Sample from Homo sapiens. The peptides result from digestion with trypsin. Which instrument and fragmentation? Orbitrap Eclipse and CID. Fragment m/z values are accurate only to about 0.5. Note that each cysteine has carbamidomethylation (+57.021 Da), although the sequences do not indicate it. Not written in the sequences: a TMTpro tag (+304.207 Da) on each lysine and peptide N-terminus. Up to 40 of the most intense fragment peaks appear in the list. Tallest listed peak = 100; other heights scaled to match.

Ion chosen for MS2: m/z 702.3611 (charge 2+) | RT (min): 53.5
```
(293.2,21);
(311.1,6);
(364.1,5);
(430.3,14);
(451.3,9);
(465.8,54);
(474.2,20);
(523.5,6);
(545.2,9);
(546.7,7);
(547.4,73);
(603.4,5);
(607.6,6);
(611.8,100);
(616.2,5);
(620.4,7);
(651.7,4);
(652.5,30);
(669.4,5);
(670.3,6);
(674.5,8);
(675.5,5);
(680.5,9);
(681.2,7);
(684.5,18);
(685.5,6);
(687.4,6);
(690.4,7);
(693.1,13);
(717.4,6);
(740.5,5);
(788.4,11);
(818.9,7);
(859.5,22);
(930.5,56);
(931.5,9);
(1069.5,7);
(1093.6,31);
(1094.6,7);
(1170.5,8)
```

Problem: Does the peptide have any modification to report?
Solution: None to report.

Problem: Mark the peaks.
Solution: 311.1 is y2 | 474.2 is y3 | 545.2 is y4 | 616.2 is y5 | 687.4 is y6 | 717.4 is b4 | 788.4 is b5 | 859.5 is b6 | 930.5 is b7 | 1093.6 is b8 | 293.2 is y2-18 | 669.4 is y6-18 | 693.1 is precursor-18^2 | 931.5 is b7 isotope | 1094.6 is b8 isotope

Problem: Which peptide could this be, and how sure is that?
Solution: VNAQAAAYEY (0.99)